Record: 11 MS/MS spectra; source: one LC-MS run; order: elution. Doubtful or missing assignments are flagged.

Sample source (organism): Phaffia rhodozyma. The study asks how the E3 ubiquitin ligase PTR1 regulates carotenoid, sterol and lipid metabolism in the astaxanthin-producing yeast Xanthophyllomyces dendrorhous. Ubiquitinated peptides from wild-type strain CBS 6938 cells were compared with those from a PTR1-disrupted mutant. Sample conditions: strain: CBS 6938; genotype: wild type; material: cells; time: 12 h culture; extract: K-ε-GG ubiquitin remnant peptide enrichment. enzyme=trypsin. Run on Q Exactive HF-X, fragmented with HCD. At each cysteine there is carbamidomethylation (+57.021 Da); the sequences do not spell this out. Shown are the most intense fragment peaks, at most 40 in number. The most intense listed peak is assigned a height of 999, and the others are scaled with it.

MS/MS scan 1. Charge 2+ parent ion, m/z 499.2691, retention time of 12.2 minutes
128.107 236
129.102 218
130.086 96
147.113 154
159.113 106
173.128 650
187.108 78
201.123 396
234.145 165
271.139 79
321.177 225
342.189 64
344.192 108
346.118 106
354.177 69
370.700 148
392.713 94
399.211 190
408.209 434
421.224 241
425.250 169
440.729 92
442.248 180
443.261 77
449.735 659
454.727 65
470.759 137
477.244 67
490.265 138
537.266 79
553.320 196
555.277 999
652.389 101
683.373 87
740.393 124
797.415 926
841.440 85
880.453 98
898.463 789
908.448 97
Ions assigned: 555.277 = y5 | 797.415 = y6 | 898.463 = y7 | 449.735 = y7^2 | 173.128 = a2 | 408.209 = y4 | 201.123 = b2 | 321.177 = y3 | 129.102 = y1-H2O | 399.211 = y6^2 | 425.250 = b3-H2O | 234.145 = y2 | 147.113 = y1 | 490.265 = precursor-H2O^2 | 344.192 = int TK(+114.04) | 880.453 = y7-H2O | 130.086 = y1-NH3 | 440.729 = y7-H2O^2 | 537.266 = y5-H2O | 443.261 = b3 | 477.244 = int K(+114.04)FS
ID: VTK(+114.04)FSSSK, near certain, 99%

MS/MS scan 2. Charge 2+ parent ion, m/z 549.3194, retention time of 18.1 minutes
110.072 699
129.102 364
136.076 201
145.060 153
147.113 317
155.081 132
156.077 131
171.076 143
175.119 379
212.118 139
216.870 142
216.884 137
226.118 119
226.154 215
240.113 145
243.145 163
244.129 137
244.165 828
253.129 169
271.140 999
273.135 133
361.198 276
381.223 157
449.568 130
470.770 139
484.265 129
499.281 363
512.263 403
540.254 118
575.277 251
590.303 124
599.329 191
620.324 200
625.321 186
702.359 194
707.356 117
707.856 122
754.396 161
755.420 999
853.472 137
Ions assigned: 755.420 = y7 | 244.165 = y2 | 110.072 = H immonium | 129.102 = y1-H2O | 499.281 = y8^2 | 147.113 = y1 | 226.154 = y2-H2O | 599.329 = y5 | 381.223 = y3 | 853.472 = b7
ID: VK(+114.04)GVAFHPK at M+1, near certain, 99%

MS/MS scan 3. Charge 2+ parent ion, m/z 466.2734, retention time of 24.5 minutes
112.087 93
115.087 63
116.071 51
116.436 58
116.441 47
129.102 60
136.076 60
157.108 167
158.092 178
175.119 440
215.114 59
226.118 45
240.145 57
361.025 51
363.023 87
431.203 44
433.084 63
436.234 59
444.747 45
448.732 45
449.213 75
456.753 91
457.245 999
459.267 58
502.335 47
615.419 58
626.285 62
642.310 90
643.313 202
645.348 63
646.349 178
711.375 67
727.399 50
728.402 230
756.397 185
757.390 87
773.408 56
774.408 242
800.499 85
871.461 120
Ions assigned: 800.499 = y6 | 129.102 = y1-H2O | 615.419 = y4 | 502.335 = y3
ID: MGQLK(+114.04)IK, likely, 65% / MGQLKIK(+114.04), long shot, 10%
Too few site-determining ions to place the modification firmly.

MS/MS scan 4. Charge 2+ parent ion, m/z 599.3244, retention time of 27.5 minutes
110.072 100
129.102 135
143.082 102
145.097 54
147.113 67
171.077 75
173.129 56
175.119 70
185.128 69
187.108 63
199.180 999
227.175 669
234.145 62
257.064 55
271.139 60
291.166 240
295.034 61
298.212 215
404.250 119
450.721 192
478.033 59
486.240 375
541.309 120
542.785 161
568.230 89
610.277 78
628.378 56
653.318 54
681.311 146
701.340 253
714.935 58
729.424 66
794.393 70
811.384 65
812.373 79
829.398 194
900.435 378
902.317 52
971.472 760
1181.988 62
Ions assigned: 199.180 = a2 | 971.472 = y9 | 227.175 = b2 | 900.435 = y8 | 486.240 = y9^2 | 701.340 = y6 | 291.166 = y3 | 298.212 = b3 | 829.398 = y7 | 450.721 = y8^2 | 542.785 = y10^2 | 129.102 = y1-H2O | 541.309 = y5 | 404.250 = y4 | 143.082 = int AA | 110.072 = H immonium | 812.373 = y7-NH3 | 794.393 = b7 | 185.128 = int LA | 147.113 = y1 | 811.384 = y7-H2O | 234.145 = y2 | 271.139 = int AAQ
ID: LLAAQCHIGSK, near certain, 99%

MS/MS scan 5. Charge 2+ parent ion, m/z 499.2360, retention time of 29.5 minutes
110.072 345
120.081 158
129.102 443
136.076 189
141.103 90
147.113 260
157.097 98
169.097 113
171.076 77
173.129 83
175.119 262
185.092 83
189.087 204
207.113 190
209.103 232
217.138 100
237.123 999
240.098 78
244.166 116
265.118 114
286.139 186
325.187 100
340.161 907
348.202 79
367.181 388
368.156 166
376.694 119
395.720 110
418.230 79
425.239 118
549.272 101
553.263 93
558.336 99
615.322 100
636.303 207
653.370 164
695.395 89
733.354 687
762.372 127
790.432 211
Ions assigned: 237.123 = a2 | 733.354 = y7 | 129.102 = y1-H2O | 367.181 = y7^2 | 147.113 = y1 | 636.303 = y6 | 136.076 = Y immonium | 244.166 = y2 | 265.118 = b2 | 549.272 = y5 | 418.230 = y4
ID: TYPSMSSPK, near certain, 99%

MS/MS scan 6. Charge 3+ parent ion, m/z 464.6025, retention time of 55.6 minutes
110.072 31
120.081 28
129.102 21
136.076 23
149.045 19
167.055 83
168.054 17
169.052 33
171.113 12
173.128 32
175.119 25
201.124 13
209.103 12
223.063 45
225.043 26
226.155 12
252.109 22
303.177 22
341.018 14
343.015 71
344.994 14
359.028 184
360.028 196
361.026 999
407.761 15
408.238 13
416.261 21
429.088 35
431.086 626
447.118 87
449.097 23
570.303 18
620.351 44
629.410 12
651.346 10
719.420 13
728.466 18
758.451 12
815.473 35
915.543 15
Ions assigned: 620.351 = y6 | 110.072 = H immonium | 120.081 = F immonium | 175.119 = y1 | 303.177 = y3 | 252.109 = b2 | 416.261 = y4 | 915.543 = y9 | 719.420 = y7
ID: (+43.01)-AHPKPVVGFIAGR, long shot, 35%

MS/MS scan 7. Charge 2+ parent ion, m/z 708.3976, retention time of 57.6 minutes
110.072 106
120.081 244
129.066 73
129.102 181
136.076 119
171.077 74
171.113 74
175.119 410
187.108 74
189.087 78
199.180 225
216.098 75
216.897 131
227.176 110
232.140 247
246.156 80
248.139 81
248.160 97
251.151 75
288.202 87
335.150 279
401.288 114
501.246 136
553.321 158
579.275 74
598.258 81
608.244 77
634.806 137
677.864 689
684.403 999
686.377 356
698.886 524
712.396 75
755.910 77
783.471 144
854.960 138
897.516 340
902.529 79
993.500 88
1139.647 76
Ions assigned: 684.403 = y6 | 698.886 = precursor-H2O^2 | 175.119 = y1 | 897.516 = y8 | 120.081 = F immonium | 199.180 = int II-CO | 783.471 = y7 | 501.246 = b3-NH3 | 401.288 = y3 | 227.176 = int II | 288.202 = y2 | 248.139 = a2 | 1139.647 = y9
ID: QFK(+114.04)NVPADIIR at M+1, near certain, 99%

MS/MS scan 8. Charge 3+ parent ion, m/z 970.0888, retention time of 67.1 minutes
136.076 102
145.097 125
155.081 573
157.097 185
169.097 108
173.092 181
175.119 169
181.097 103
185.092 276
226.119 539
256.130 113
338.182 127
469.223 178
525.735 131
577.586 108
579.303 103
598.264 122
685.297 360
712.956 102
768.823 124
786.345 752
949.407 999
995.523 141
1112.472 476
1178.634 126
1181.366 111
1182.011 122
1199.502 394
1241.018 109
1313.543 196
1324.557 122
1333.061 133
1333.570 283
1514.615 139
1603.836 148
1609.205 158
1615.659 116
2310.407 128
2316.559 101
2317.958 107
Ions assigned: 949.407 = y7 | 786.345 = y6 | 155.081 = b2-H2O | 226.119 = b3-H2O | 1112.472 = y8 | 1199.502 = y9 | 685.297 = y5 | 1333.570 = y23^2 iso1 | 185.092 = int PS | 1313.543 = y10 | 157.097 = int PS-CO | 173.092 = b2 | 469.223 = y3 | 175.119 = y1 | 1514.615 = y12 | 1333.061 = y23^2 | 338.182 = y2 | 145.097 = a2 | 598.264 = y4 | 1324.557 = y23-NH3^2 | 1615.659 = y13 | 256.130 = int APS | 1241.018 = y21^2 | 169.097 = int AP | 136.076 = Y immonium
ID: ATAPSPSPHDNFATSNNSYYTSEMYR, near certain, 99%

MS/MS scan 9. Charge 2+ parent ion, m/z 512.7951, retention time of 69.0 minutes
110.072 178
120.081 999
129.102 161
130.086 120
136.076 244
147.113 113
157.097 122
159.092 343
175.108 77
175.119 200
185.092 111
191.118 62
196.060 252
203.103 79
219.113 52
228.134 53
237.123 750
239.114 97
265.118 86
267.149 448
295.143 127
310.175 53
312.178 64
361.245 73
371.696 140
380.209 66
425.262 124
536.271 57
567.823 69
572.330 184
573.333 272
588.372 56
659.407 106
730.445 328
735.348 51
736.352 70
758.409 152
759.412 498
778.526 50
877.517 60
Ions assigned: 120.081 = F immonium | 267.149 = a2 | 730.445 = y7 | 129.102 = y1-H2O | 295.143 = b2 | 130.086 = y1-NH3 | 147.113 = y1 | 659.407 = y6 | 361.245 = y3 | 877.517 = y8 | 588.372 = y5
ID: FFAAVQTLK, near certain, 99%

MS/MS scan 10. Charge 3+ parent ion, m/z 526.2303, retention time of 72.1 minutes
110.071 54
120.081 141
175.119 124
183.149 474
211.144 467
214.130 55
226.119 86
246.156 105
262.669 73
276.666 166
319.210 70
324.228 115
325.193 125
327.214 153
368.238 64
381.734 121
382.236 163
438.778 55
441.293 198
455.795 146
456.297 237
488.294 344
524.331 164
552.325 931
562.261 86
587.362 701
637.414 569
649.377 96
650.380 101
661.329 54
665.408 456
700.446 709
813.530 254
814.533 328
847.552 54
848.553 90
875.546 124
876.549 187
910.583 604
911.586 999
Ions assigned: 120.081 = F immonium | 562.261 = y4 | 110.071 = H immonium | 661.329 = y5
ID: (+43.01)-HCWQNFVDYHK, long shot, 30%

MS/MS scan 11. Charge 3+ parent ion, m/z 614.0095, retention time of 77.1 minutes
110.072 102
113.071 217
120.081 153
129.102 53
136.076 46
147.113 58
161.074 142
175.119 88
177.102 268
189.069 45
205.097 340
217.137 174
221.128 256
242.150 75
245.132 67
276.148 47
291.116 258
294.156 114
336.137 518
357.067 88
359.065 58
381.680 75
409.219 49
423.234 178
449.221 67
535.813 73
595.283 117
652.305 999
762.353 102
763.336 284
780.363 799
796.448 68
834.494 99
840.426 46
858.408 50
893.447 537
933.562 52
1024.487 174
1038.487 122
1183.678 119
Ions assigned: 221.128 = a2 | 120.081 = F immonium | 1183.678 = y10 | 110.072 = H immonium | 175.119 = y1 | 796.448 = y14^2
ID: TFGTIHPLSQTQLQIR, toss-up, 50%